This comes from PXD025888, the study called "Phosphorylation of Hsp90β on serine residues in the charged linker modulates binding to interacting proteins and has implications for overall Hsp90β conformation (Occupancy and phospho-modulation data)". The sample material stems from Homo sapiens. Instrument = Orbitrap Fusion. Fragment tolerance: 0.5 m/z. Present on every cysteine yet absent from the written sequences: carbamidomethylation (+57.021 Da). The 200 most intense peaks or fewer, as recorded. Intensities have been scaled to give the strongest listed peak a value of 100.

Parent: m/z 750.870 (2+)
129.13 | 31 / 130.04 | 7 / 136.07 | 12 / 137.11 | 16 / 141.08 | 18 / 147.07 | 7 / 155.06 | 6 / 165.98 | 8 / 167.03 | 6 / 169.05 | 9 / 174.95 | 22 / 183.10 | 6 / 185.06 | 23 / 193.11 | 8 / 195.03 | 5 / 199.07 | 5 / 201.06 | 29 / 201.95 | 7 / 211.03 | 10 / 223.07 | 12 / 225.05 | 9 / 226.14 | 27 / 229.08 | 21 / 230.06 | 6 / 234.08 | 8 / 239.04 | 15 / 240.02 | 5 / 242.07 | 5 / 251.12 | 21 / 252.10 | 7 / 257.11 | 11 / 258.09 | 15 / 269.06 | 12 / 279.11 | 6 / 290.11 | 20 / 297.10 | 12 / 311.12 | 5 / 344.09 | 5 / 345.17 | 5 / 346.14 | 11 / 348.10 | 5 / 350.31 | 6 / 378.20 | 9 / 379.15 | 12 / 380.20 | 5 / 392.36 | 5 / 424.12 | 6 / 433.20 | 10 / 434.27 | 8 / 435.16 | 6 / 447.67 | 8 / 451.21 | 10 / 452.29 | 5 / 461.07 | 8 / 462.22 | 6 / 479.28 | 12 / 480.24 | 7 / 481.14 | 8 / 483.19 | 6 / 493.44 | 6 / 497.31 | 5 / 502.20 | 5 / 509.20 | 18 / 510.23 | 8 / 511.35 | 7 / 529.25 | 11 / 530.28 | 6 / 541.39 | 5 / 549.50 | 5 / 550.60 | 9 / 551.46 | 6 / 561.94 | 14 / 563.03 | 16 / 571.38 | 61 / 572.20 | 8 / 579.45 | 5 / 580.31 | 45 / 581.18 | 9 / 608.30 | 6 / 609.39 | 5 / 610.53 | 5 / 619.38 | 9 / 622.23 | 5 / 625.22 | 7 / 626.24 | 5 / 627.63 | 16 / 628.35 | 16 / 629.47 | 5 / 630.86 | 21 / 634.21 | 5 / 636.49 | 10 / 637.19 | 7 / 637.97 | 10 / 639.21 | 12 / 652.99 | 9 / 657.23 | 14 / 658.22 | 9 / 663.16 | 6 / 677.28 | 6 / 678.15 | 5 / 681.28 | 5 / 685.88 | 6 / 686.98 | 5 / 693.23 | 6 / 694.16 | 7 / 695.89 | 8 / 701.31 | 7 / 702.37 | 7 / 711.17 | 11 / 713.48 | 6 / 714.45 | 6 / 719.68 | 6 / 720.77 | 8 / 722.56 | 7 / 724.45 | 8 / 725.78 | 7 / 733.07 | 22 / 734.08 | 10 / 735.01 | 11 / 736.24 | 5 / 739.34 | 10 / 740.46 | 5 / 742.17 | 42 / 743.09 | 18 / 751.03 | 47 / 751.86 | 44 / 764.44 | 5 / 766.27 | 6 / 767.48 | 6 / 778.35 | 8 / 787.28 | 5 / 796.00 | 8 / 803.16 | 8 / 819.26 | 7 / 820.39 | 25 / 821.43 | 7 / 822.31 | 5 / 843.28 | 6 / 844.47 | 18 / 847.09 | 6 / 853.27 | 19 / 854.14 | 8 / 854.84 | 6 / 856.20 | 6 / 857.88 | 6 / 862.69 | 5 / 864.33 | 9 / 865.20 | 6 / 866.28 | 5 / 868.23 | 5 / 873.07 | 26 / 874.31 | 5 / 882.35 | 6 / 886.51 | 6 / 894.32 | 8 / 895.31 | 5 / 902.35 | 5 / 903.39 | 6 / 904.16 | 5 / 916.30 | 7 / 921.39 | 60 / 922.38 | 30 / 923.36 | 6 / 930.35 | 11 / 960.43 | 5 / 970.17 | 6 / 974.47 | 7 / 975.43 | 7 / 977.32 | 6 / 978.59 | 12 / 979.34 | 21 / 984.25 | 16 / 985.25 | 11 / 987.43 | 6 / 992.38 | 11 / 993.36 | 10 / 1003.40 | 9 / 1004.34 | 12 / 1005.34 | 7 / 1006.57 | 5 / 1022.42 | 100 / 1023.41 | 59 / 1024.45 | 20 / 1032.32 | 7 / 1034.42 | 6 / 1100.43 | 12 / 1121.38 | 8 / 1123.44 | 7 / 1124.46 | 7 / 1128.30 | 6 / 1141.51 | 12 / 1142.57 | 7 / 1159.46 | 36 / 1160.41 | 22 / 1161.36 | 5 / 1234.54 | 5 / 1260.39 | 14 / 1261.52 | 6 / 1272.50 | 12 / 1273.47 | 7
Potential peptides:
  EVLHTTYQSQER[Label:13C(6)15N(4)] (confidence 99%)
Modifications: a heavy SILAC label on R12; Chemical formula: C57[13C]6H99N15[15N]4O23; Matched intensity: 31%; Backbone bonds with an ion: 8 of 11; Source protein: Nuclear prelamin A recognition factor (NARF, Q9UHQ1); Protein positions: 436-447; Protein's organism: Homo sapiens; Neutral mass: 1499.725 Da; Order taken from the database: E1-V2, S9-E11
Assignments: imm. Y 136.07, y1 185.06, a2 201.06, b2-H2O 211.03, b2 229.08, y2-NH3 297.10, a4 451.21, b4 479.28, y4 529.25, y9-H2O^2 571.38, b5 580.31, b5 iso1 581.18, y5 657.23, b6 681.28, precursor-H2O^2 742.17, y6 820.39, y6 iso1 821.43, b7 844.47, y7-H2O 903.39, y7 921.39, y7 iso1 922.38, y8 1022.42, y8 iso1 1023.41, y9-H2O 1141.51, y9 1159.46, y9 iso1 1160.41, y10 1272.50, y10 iso1 1273.47